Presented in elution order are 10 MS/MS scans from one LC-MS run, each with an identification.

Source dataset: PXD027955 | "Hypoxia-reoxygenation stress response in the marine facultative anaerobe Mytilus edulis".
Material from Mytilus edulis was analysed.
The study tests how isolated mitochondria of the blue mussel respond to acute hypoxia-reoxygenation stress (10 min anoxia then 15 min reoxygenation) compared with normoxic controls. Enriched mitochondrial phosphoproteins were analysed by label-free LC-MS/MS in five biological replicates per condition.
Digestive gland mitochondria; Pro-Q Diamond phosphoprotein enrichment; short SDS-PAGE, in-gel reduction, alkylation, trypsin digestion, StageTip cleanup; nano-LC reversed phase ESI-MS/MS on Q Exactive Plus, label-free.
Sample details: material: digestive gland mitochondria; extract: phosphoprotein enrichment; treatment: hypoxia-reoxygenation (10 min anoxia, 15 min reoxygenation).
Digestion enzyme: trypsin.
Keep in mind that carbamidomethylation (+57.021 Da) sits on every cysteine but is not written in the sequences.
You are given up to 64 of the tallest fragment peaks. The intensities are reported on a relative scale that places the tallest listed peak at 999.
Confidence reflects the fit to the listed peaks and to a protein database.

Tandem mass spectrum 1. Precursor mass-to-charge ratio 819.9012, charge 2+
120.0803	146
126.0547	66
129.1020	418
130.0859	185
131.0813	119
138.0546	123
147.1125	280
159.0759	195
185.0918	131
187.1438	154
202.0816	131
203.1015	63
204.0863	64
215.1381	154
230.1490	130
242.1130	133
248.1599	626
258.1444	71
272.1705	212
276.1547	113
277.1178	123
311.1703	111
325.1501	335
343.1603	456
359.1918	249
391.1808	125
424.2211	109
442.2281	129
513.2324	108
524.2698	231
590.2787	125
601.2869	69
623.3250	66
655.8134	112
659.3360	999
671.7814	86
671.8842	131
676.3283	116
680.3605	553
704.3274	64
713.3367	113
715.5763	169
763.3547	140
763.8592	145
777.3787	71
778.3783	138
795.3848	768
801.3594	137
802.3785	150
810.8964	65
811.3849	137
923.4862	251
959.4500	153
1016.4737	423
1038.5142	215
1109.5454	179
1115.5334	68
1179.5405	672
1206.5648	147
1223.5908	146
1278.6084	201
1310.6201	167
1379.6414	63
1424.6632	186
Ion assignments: 120.08 immonium F, 129.10 y1-H2O, 130.09 y1-NH3, 147.11 y1, 187.14 a2, 202.08 int NS, 215.14 b2, 230.15 y2-H2O, 248.16 y2, 277.12 int FE, 311.17 b3-H2O, 359.19 y3-H2O, 513.23 b5-NH3, 524.27 y4, 601.29 b6, 655.81 y12++, 680.36 y6, 704.33 y13-NH3++, 763.35 y14++, 763.86 y14++ iso1, 777.38 y7-H2O, 795.38 y7, 810.90 precursor-H2O++, 811.38 precursor-NH3++, 923.49 y8, 959.45 b9, 1016.47 b10, 1038.51 y9, 1109.55 y10, 1115.53 b11, 1206.56 y11-NH3, 1223.59 y11, 1310.62 y12, 1424.66 y13
Rank 1: LTNSNADKN[+0.9840]GVFETK
Match confidence: confident
Error: -1.1 ppm
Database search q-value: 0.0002
Residues whose order the peaks leave open: F12-E13

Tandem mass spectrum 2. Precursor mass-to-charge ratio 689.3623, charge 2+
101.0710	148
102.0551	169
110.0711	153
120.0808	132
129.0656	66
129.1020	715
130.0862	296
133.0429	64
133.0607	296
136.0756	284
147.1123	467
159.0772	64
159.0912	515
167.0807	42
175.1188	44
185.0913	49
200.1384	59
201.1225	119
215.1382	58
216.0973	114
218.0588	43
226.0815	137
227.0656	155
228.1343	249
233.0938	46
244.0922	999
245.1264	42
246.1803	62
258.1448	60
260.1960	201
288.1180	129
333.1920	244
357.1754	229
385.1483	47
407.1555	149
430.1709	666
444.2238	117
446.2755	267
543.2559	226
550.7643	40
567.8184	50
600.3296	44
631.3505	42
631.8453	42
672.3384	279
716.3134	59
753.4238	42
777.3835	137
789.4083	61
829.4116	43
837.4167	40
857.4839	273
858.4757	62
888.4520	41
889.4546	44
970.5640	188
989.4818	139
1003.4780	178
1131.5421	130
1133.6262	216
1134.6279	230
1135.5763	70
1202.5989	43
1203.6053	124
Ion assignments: 101.07 immonium Q, 102.06 immonium E, 129.10 y1-H2O, 130.09 y1-NH3, 136.08 immonium Y, 147.11 y1, 216.10 a2, 226.08 b2-H2O, 227.07 b2-NH3, 244.09 b2, 246.18 y2, 357.18 int EQV, 407.16 b3, 600.33 y5, 631.35 y10++, 777.38 b6, 857.48 y7, 970.56 y8, 1003.48 b8, 1131.54 b9, 1133.63 y9, 1134.63 y9 iso1
Rank 1: DQYITRPEQVK as its M+1 isotope
Match confidence: confident
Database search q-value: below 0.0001
Residues whose order the peaks leave open: T5-R6, P7-E8

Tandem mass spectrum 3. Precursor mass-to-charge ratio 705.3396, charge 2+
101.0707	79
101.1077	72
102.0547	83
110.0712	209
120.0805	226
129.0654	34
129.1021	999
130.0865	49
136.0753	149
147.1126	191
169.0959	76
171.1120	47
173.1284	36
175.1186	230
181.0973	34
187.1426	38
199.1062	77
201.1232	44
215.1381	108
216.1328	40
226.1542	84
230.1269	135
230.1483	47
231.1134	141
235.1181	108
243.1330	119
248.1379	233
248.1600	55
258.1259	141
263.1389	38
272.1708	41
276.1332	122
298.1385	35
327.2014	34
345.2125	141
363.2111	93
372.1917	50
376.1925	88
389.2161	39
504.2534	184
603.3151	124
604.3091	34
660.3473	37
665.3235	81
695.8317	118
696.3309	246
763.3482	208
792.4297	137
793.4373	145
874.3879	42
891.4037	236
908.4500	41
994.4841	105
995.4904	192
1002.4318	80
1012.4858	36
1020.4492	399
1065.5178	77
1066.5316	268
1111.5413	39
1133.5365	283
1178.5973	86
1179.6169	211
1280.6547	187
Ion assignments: 101.07 a1, 102.05 immonium E, 120.08 immonium F, 175.12 y1, 248.14 a2, 258.13 b2-H2O, 276.13 b2, 372.19 b3-NH3, 376.19 y3, 389.22 b3, 504.25 y4, 603.32 y5, 695.83 precursor-H2O++, 696.33 precursor-H2O++ iso1, 763.35 y6, 874.39 y7-NH3, 891.40 y7, 1002.43 y8-H2O, 1020.45 y8, 1133.54 y9
Rank 1: QFIEQCVQNSR as its M+1 isotope
Match confidence: confident
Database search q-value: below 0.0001
Residues whose order the peaks leave open: Q1-F2, N9-S10

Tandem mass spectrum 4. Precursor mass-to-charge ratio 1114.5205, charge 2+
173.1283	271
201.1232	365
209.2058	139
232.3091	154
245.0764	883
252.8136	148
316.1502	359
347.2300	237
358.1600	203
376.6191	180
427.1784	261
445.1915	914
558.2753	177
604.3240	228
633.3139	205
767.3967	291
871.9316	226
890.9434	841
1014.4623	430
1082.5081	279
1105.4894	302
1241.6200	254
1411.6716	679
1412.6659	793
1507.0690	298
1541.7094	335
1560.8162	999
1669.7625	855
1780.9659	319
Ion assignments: 173.13 a2, 201.12 b2, 245.08 int DE, 316.15 b3, 347.23 y3, 358.16 int LDE, 427.18 b4-H2O, 445.19 b4, 558.28 b5, 604.32 y5, 767.40 y6, 1105.49 precursor-NH3++, 1411.67 y12, 1412.67 y12 iso1, 1669.76 y14
Rank 1: SLDEIEEDQSEGKYEQSLK as its M+1 isotope
Match confidence: fairly confident
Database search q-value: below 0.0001
Residues whose order the peaks leave open: S1-L2, D8-K13, E15-Q16, S17-K19

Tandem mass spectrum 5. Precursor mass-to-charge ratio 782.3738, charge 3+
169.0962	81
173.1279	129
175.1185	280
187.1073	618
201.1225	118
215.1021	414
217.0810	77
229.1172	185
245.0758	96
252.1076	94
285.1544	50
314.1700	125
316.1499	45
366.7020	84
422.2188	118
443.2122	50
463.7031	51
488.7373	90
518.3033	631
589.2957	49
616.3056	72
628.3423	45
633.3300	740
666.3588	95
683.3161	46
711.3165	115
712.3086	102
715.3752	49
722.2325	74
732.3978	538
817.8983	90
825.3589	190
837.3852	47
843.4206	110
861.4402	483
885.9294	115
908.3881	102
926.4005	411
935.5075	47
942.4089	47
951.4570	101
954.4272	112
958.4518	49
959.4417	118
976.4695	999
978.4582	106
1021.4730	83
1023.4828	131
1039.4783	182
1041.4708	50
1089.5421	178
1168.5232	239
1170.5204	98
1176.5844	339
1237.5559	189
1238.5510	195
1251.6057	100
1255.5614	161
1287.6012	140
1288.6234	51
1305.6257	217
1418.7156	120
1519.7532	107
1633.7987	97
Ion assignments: 173.13 int SL-CO, 175.12 y1, 187.11 a2, 201.12 int SL, 215.10 b2, 217.08 int ES, 229.12 int VE, 245.08 int DE, 252.11 int HN, 314.17 b3, 316.15 int SLD, 366.70 y6++, 422.22 y7-H2O++, 443.21 b4, 463.70 b8++, 488.74 y8++, 518.30 y4, 616.31 y5-NH3, 633.33 y5, 683.32 a6, 711.32 b6, 715.38 y6-NH3, 732.40 y6, 825.36 b7, 843.42 y7-H2O, 861.44 y7, 885.93 y15++, 908.39 b8-H2O, 926.40 b8, 951.46 y16++, 958.45 y8-H2O, 959.44 y8-NH3, 976.47 y8, 1039.48 b9, 1089.54 y9, 1168.52 b10, 1176.58 y10, 1237.56 b11-H2O, 1238.55 b11-H2O iso1, 1255.56 b11, 1287.60 y11-H2O, 1305.63 y11, 1418.72 y12, 1519.75 y13, 1633.80 y14
Rank 1: DVVEMHNTLESLDEVDTNKR as its M+1 isotope
Match confidence: confident
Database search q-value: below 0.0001
Residues whose order the peaks leave open: D1-V2, T17-K19

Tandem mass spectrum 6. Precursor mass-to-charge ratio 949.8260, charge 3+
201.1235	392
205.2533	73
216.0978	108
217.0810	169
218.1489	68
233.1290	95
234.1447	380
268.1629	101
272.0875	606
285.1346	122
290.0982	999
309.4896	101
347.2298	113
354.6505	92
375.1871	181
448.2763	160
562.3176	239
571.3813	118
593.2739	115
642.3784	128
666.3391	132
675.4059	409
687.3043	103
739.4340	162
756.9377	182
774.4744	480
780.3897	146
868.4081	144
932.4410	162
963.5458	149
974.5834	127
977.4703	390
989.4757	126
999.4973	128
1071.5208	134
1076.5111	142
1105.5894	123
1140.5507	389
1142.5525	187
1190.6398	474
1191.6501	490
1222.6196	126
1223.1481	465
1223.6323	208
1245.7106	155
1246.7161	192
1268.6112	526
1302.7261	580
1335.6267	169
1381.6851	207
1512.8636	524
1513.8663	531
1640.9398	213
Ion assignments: 234.14 y2, 268.16 int PIG, 272.09 b3-H2O, 290.10 b3, 347.23 y3, 375.19 int SSTV, 448.28 y4, 562.32 y5, 675.41 y6, 756.94 y15++, 774.47 y7, 974.58 y9, 1245.71 y12, 1246.72 y12 iso1, 1302.73 y13, 1512.86 y15, 1513.87 y15 iso1, 1640.94 y16
Rank 1: SSDIN[+0.9840]GM[+15.9949]SLHFKPIGPSSTVVLNTLSK as its M+1 isotope
Match confidence: fairly confident
Residues whose order the peaks leave open: S1-D3, I4-F11, P13-I14, P16-S18, T19-V20, S26-K27

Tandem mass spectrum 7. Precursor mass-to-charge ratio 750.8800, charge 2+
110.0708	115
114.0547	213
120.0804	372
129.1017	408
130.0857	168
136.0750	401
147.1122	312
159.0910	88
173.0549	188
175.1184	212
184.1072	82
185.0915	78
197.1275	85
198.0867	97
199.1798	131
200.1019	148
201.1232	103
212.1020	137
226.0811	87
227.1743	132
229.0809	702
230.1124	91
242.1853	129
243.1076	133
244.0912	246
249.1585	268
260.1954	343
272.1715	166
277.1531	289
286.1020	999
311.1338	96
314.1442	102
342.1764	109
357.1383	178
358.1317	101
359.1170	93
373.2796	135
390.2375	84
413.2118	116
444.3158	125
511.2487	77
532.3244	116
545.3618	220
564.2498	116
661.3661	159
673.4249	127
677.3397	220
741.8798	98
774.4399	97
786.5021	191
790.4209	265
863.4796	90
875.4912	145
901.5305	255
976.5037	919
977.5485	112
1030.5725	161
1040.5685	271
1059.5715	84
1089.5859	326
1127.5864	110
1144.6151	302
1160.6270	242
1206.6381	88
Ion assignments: 120.08 immonium F, 175.12 y1, 212.10 b2-H2O, 230.11 b2, 272.17 y2, 532.32 y4, 661.37 y5, 677.34 y11-H2O++, 774.44 y6, 875.49 y7
Rank 1: QTFM[+15.9949]TTIEFLPR as its M+1 isotope
Match confidence: fairly confident
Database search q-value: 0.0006
Residues whose order the peaks leave open: Q1-T2, F3-T5, F9-L10

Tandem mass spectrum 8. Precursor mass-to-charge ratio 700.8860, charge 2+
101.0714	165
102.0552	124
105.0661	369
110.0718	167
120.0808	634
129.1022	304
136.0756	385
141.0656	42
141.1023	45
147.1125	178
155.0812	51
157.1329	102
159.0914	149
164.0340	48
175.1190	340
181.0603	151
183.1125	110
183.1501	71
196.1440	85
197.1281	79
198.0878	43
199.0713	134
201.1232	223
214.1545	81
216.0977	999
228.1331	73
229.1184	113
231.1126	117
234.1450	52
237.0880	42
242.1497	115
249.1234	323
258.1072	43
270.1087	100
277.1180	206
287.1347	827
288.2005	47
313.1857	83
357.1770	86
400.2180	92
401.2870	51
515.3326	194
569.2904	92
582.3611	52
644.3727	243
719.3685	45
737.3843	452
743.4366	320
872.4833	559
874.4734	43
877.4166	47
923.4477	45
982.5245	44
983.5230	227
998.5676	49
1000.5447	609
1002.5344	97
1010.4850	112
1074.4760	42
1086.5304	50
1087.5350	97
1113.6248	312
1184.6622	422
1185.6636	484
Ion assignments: 101.07 immonium Q, 102.06 immonium E, 175.12 y1, 198.09 b2-H2O, 199.07 b2-NH3, 201.12 int EV-CO, 214.15 int LQ-CO, 216.10 b2, 228.13 int NL, 229.12 int EV, 242.15 int LQ, 258.11 int QE, 270.11 b3-NH3, 287.13 b3, 288.20 y2, 313.19 int QAL, 357.18 int QEV, 400.22 b4, 401.29 y3, 515.33 y4, 644.37 y5, 743.44 y6, 872.48 y7, 982.52 y8-H2O, 983.52 y8-NH3, 1000.54 y8, 1113.62 y9, 1184.66 y10, 1185.66 y10 iso1
Rank 1: SQALQEVENLLR as its M+1 isotope
Match confidence: confident
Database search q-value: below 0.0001
Residues whose order the peaks leave open: S1-Q2

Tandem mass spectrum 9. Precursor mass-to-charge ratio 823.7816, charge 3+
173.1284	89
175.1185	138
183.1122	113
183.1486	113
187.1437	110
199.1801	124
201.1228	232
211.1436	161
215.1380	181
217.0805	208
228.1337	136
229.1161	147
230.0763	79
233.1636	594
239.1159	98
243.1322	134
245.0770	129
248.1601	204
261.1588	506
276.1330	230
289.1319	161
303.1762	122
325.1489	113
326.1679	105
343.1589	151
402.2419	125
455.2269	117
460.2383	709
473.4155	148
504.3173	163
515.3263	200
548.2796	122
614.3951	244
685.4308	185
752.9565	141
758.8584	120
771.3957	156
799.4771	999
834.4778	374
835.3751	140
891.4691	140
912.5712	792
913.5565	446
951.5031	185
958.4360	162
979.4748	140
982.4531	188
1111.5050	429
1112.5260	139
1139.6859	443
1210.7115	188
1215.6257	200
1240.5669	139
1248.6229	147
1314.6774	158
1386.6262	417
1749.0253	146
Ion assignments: 175.12 y1, 215.14 a2, 243.13 b2, 303.18 y2, 326.17 b3-H2O, 402.24 y3, 515.33 y4, 614.40 y5, 685.43 y6, 799.48 y7, 912.57 y8, 1112.53 b10-H2O, 1139.69 y10, 1210.71 y11
Rank 1: ELTDESLTLQQANLLNAVIVQR as its M+1 isotope
Match confidence: fairly confident
Lower-ranked matches: ELTDESLTLQ[+0.9840]QANLLNAVIVQR - doubtful; ELTDESLTLQQ[+0.9840]ANLLNAVIVQR - doubtful
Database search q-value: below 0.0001
Residues whose order the peaks leave open: E1-L2, T3-Q11, N13-L14

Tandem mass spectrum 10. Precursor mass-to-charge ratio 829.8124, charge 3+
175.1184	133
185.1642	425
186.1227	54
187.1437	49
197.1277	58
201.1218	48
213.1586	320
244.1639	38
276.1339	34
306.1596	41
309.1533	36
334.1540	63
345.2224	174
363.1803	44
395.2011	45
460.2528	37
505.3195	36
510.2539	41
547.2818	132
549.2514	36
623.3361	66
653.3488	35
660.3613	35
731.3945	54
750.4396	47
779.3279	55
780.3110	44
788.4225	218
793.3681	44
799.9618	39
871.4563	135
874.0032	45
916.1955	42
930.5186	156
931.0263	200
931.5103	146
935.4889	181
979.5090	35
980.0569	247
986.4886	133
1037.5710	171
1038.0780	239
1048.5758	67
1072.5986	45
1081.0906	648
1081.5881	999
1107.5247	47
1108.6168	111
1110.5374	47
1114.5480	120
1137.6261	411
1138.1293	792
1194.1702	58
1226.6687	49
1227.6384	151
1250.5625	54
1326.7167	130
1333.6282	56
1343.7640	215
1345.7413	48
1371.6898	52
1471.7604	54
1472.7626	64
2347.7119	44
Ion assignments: 175.12 y1, 185.16 a2, 197.13 int PV, 201.12 int IS, 213.16 b2, 276.13 int FGA, 345.22 y3, 460.25 y4, 547.28 y5, 660.36 y6, 731.39 y7, 750.44 y14++, 788.42 y8, 799.96 y15++, 871.46 b8-NH3, 930.52 y17++, 931.03 y17++ iso1, 935.49 y9, 980.06 y18++, 1037.57 y19++, 1038.08 y19++ iso1, 1048.58 y10, 1081.09 y20++, 1081.59 y20++ iso1, 1137.63 y21++, 1138.13 y21++ iso1, 1194.17 y22++, 1343.76 y13
Rank 1: VLISDVNFVRPVVIFGALSDVAR as its M+1 isotope
Match confidence: confident
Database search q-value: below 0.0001
Residues whose order the peaks leave open: N7-F8, P11-V13, V21-A22